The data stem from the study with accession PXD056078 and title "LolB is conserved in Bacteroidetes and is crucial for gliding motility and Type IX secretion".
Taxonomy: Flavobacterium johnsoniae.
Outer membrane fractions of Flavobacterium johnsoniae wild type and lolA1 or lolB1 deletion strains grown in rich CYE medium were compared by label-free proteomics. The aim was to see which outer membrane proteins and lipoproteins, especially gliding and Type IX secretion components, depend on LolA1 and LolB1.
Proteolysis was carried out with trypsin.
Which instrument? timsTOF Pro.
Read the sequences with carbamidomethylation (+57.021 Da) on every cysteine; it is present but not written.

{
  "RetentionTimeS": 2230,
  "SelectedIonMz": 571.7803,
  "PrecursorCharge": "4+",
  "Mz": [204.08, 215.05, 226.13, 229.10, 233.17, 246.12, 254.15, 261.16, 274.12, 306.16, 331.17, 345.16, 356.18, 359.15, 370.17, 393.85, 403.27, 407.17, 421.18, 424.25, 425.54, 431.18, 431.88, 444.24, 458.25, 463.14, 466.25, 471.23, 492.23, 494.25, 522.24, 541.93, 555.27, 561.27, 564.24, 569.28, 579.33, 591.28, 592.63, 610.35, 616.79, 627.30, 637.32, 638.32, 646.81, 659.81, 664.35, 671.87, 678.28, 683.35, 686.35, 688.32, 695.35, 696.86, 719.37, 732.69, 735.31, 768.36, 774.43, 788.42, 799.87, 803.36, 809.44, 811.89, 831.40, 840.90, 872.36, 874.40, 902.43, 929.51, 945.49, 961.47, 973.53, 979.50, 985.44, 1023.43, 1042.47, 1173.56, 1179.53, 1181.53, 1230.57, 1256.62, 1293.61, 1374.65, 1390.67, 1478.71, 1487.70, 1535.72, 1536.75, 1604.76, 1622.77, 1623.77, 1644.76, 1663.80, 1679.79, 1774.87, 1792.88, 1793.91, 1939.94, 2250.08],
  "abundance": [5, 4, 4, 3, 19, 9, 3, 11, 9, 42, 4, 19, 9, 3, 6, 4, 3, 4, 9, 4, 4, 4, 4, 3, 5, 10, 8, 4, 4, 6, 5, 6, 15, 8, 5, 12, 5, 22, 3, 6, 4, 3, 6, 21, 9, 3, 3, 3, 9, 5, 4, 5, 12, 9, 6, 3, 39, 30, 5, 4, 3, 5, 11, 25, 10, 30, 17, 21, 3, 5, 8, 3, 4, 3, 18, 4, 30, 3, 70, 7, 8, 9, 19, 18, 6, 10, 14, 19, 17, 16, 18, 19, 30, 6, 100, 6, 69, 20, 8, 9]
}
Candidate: ACLFLGSGSVIHGLHGEQDMR - 99%
Modifications: only the fixed ones | Formula: C97H154N30O30S2 | Calculated monoisotopic mass: 2283.0889 Da | Precursor mass error: +1.4 ppm | Intensity explained: 57% | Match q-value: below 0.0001 | Observed mass: 2283.092 Da | Order taken from the database: A1-L3, S9-V10, E17-Q18, M20-R21
Peak annotations: {"204.08": "a2", "233.17": "internal-LF-CO", "246.12": "internal-CL-CO", "261.16": "internal-LF", "274.12": "internal-CL", "306.16": "y2", "345.16": "b3", "359.15": "y6-H2O++", "393.85": "y10+++", "421.18": "y3", "492.23": "b4", "646.81": "y11++", "678.28": "y5", "735.31": "y6", "768.36": "y14++", "811.89": "y15++", "831.40": "y16-H2O++", "872.36": "y7", "961.47": "y18-H2O++", "985.44": "y8", "1042.47": "y9", "1179.53": "y10", "1374.65": "y12-NH3", "1478.71": "y13", "1535.72": "y14", "1604.76": "y15-H2O", "1622.77": "y15", "1623.77": "y15 13C", "1679.79": "y16", "1774.87": "y17-H2O", "1792.88": "y17", "1939.94": "y18"}